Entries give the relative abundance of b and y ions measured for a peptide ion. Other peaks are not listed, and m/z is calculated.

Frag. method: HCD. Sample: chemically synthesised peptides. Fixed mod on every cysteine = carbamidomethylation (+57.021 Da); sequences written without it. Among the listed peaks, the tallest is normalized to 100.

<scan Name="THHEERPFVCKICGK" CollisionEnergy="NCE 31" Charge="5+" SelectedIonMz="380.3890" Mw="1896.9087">
<m_z>147.113 188.590 204.134 239.114 296.475 303.176 345.498 364.165 370.193 376.173 383.191 395.683 422.227 432.725 444.210 465.241 477.249 506.259 508.255 512.258 517.744 553.941 554.786 567.278 647.293 765.375</m_z>
<rel_int>38 9 38 42 3 6 4 100 6 14 26 6 3 9 4 6 49 7 4 6 31 16 4 15 6 12</rel_int>
<annotation>"y1" "b3++" "y2" "b2" "b7+++" "y5++" "b8+++" "y3" "y9+++" "b3" "y6++" "b6++" "y10+++" "y7++" "b7++" "y11+++" "y4" "y8++" "y12+++" "b12+++" "b8++" "y13+++" "y9++" "b9++" "b10++" "y6"</annotation>
</scan>

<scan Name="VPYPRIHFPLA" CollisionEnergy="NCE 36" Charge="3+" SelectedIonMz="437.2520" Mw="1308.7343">
<m_z>197.128 203.139 300.192 432.248 447.260 457.245 505.782 613.346 726.430 863.489 950.557 1010.557 1113.620</m_z>
<rel_int>26 42 90 100 14 16 22 8 13 98 94 11 13</rel_int>
<annotation>"b2" "y2" "y3" "b7++" "y4" "b4" "b8++" "b5" "b6" "b7" "y8" "b8" "y9"</annotation>
</scan>

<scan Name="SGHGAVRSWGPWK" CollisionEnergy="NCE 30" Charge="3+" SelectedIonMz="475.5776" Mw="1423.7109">
<m_z>145.061 147.113 282.120 333.192 339.141 410.178 430.245 469.733 487.266 498.244 508.277 543.796 546.770 572.307 639.810 640.836 669.347 673.346 760.378 938.459 995.481 1015.547</m_z>
<rel_int>5 41 19 6 4 5 4 2 7 41 4 8 8 100 7 18 4 11 4 2 14 4</rel_int>
<annotation>"b2" "y1" "b3" "y2" "b4" "b5" "y3" "b9++" "y4" "b10++" "y8++" "y9++" "b11++" "y10++" "b12++" "y11++" "y12++" "y5" "y6" "b9" "b10" "y8"</annotation>
</scan>

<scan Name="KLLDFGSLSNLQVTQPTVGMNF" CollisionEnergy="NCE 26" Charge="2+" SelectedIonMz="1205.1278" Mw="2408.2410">
<m_z>280.129 355.270 411.170 468.191 470.297 567.260 708.398 758.922 761.419 765.360 822.951 874.503 893.419 922.002 961.535 971.536 994.466 1000.047 1075.578 1093.535 1122.588 1188.662 1316.721 1415.789 1516.837 1644.896</m_z>
<rel_int>14 4 4 7 4 10 3 4 3 100 8 8 9 2 5 4 10 7 5 3 5 10 8 11 4 8</rel_int>
<annotation>"y2" "b3" "y3" "y4" "b4" "y5" "b13++" "b14++" "b7" "y7" "b15++" "b8" "y8" "b17++" "b9" "b18++" "y9" "b19++" "b10" "y10" "b21++" "b11" "b12" "b13" "b14" "b15"</annotation>
</scan>

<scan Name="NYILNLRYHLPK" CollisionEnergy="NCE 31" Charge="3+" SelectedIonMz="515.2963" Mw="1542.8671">
<m_z>147.113 244.166 247.658 278.114 357.250 391.198 407.240 463.782 494.309 504.282 520.804 577.346 633.888 650.862 657.372 699.388 715.419 813.473 926.557 1040.600 1050.573 1153.684</m_z>
<rel_int>7 76 1 14 7 5 1 4 1 20 19 100 75 1 1 1 13 1 1 2 1 1</rel_int>
<annotation>"y1" "y2" "y4++" "b2" "y3" "b3" "y6++" "y7++" "y4" "b4" "y8++" "y9++" "y10++" "b10++" "y5" "b11++" "y11++" "y6" "y7" "y8" "b8" "y9"</annotation>
</scan>

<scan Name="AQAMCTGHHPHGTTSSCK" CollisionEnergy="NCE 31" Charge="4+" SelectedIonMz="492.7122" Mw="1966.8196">
<m_z>147.113 200.103 271.140 307.143 394.175 439.195 469.546 481.208 487.722 522.889 556.251 566.570 582.255 590.249 624.781 653.291 683.303 703.815 740.324 783.830 849.351 877.383 974.436</m_z>
<rel_int>6 58 3 6 5 11 10 10 32 44 16 34 13 86 11 37 4 59 24 100 4 6 33</rel_int>
<annotation>"y1" "b2" "b3" "y2" "y3" "y8++" "y13+++" "y4" "y9++" "y14+++" "y10++" "y15+++" "y5" "y16+++" "y11++" "y12++" "y6" "y13++" "y7" "y14++" "y15++" "y8" "y9"</annotation>
</scan>

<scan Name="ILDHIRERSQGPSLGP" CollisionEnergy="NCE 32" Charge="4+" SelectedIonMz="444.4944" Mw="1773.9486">
<m_z>116.071 173.092 227.175 240.134 286.176 342.202 435.906 468.257 479.261 497.267 517.299 534.962 553.969 560.815 592.345 624.844 653.355 701.881 745.397 748.446 774.898 801.939 877.489</m_z>
<rel_int>100 70 4 1 1 1 8 2 1 14 1 1 1 9 1 2 40 3 94 1 4 1 1</rel_int>
<annotation>"y1" "y2" "b2" "b4++" "y3" "b3" "b11+++" "b12+++" "b4" "b13+++" "b8++" "b14+++" "b15+++" "b9++" "b5" "b10++" "b11++" "b12++" "b13++" "b6" "y14++" "b14++" "b7"</annotation>
</scan>

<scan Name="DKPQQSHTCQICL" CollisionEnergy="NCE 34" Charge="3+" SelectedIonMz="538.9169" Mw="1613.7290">
<m_z>132.102 244.129 292.133 405.217 461.723 469.241 541.738 605.767 662.309 684.331 742.324 821.390 922.438 1082.468 1210.527</m_z>
<rel_int>47 19 54 1 6 2 32 100 24 2 4 6 5 3 3</rel_int>
<annotation>"y1" "b2" "y2" "y3" "b8++" "b4" "b9++" "b10++" "b11++" "b6" "b12++" "b7" "b8" "b9" "b10"</annotation>
</scan>

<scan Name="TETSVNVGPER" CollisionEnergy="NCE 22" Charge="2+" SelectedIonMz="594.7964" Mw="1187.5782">
<m_z>175.119 231.098 332.145 401.214 419.177 458.236 479.751 518.246 544.273 557.304 632.289 671.347 731.357 770.416 788.378 857.448 958.495</m_z>
<rel_int>5 100 27 19 7 97 44 14 6 27 10 71 24 26 5 39 96</rel_int>
<annotation>"y1" "b2" "b3" "y3" "b4" "y4" "y9++" "b5" "y10++" "y5" "b6" "y6" "b7" "y7" "b8" "y8" "y9"</annotation>
</scan>

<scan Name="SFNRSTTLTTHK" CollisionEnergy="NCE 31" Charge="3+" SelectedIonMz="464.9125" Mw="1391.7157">
<m_z>147.113 235.108 243.637 253.130 284.172 296.646 300.179 347.169 350.703 385.219 486.267 505.252 522.793 579.815 592.284 599.351 653.349 693.331 700.399 794.379 801.446 888.479 907.463 1109.559</m_z>
<rel_int>10 12 5 3 29 2 7 2 5 20 63 8 5 100 7 37 25 15 23 27 2 2 4 1</rel_int>
<annotation>"y1" "b2" "y4++" "b4++" "y2" "b5++" "y5++" "b6++" "y6++" "y3" "y4" "b4" "y9++" "y10++" "b5" "y5" "y11++" "b6" "y6" "b7" "y7" "y8" "b8" "b10"</annotation>
</scan>

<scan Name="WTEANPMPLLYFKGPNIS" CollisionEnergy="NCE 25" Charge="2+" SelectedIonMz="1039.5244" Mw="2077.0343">
<m_z>288.134 417.177 430.230 487.251 488.214 602.257 615.346 624.853 699.310 738.900 762.414 795.921 830.350 925.478 987.003 1038.562 1040.487 1153.571 1248.699 1379.739 1476.792 1590.835 1591.798 1661.872</m_z>
<rel_int>11 18 7 11 14 36 36 4 6 7 33 8 24 35 7 14 11 5 100 10 93 19 17 8</rel_int>
<annotation>"b2" "b3" "y4" "y5" "b4" "b5" "y6" "y11++" "b6" "y13++" "y7" "y14++" "b7" "y8" "b17++" "y9" "b9" "b10" "y11" "y12" "y13" "y14" "b13" "y15"</annotation>
</scan>

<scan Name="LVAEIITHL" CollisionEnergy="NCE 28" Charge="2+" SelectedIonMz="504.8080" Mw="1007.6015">
<m_z>132.102 213.160 242.150 269.161 284.197 298.692 363.213 370.208 398.732 413.239 439.261 448.266 483.293 526.324 596.377 639.408 725.419 796.456 877.514 895.525</m_z>
<rel_int>1 47 1 18 7 1 1 17 2 6 1 2 14 2 17 1 14 100 1 8</rel_int>
<annotation>"y1" "b2" "y4++" "y2" "b3" "y5++" "y6++" "y3" "y7++" "b4" "b8++" "y8++" "y4" "b5" "y5" "b6" "y6" "y7" "b8" "y8"</annotation>
</scan>